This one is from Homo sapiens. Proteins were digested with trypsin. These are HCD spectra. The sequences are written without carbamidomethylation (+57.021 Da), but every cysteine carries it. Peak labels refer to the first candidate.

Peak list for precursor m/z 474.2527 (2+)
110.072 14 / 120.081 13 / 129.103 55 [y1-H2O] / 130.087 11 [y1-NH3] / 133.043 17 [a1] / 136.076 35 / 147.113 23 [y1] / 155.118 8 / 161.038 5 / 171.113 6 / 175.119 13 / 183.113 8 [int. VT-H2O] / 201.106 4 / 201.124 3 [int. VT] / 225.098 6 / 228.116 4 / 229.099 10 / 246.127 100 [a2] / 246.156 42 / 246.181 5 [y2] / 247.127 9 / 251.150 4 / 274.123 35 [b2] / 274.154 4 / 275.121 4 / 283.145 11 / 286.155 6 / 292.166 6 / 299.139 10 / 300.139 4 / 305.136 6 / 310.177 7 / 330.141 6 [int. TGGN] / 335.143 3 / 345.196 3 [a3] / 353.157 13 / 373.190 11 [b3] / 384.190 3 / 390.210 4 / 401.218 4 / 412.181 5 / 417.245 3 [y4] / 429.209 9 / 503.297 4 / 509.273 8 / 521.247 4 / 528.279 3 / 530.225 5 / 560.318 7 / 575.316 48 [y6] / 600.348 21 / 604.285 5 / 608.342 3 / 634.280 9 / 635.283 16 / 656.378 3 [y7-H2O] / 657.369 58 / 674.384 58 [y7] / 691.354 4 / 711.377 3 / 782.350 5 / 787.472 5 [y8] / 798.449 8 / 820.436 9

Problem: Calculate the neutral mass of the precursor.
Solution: Result 946.491 Da; calc: (m/z − 1.00728) × 2.

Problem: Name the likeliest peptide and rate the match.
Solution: CLVTGGNVK (firm, 99%)

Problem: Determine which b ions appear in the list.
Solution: b2 and b3.